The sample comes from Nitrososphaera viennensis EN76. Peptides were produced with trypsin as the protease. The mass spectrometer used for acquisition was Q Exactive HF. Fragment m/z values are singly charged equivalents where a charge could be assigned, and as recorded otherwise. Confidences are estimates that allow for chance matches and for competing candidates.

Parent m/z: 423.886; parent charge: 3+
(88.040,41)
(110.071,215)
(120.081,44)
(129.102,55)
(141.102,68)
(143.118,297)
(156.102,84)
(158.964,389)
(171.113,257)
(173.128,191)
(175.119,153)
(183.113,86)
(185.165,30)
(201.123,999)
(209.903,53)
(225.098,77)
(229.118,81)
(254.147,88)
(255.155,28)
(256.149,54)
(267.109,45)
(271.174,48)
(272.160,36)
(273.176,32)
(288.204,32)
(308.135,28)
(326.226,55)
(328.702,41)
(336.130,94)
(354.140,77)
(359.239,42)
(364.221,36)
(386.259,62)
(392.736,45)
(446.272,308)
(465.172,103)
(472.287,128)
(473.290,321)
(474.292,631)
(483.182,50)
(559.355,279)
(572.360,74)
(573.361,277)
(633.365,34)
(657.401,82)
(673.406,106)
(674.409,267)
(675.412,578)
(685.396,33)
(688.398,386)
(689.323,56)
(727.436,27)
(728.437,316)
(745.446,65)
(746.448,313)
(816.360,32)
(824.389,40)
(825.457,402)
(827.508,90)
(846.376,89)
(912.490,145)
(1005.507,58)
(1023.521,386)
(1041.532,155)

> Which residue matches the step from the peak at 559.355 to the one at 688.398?
With a residue mass of 129.043, glutamate (E) matches the gap of 129.043.

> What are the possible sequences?
DIESHEISAIR - very high

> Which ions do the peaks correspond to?
* 175.119 = y(1)+
* 288.204 = y(2)+
* 359.239 = y(3)+
* 446.272 = y(4)+
* 559.355 = y(5)+
* 688.398 = y(6)+
* 825.457 = y(7)+
* 912.490 = y(8)+
* 1041.532 = y(9)+
* 229.118 = b(2)+
* 271.174 = y(2)-NH3+
* 1023.521 = y(9)-H2O+
* 88.040 = a(1)+
* 201.123 = a(2)+
* 272.160 = internal ISA
* 336.130 = internal ESH-H2O
* 354.140 = internal ESH
* 483.182 = internal ESHE
* 110.071 = imm(H)

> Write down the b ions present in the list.
b2.

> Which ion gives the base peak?
At m/z 201.123: a(2)+, corresponding to the first 2 residues (DI), charge 1+, minus CO.

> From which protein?
ABC uptake transporter, ATP-binding protein (NVIE_024160, A0A060HT69), residues 253 to 263.